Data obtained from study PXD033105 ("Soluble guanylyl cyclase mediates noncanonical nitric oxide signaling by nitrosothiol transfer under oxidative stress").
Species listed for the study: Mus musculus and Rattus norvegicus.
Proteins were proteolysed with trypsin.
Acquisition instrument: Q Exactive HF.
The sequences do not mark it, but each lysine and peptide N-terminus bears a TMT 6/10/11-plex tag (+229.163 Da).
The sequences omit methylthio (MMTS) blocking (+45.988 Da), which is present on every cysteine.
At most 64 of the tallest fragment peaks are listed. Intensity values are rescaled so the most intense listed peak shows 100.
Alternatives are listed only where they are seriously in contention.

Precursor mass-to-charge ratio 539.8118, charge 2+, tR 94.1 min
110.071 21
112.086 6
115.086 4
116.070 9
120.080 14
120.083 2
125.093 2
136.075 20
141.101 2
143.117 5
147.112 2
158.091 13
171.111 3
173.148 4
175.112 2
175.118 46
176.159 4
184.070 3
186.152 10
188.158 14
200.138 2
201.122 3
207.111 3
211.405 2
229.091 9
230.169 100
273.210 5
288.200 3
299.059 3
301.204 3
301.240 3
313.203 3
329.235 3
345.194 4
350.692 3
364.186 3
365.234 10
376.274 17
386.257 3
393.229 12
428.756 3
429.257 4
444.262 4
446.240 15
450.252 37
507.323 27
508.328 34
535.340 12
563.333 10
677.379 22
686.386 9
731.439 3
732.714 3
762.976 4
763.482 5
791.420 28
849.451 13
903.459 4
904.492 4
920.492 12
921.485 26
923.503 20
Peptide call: YGINNIR
Est. probability: 98%
Other possibilities: -
PTMs: only the fixed ones
Molecular formula: C45[13C]4H80N13[15N]O13
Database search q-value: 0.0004
Order not shown by the fragments: none
Fragment matches: imm(R-NH3) = 112.086, imm(Y) = 136.075, y1-NH3 = 158.091, y1 = 175.118, whole tag = 230.169, y2 = 288.200, a1 = 365.234, b1 = 393.229, b2 = 450.252, a3 = 535.340, b3 = 563.333, b4 = 677.379, y6 = 686.386, b5 = 791.420, b6 = 904.492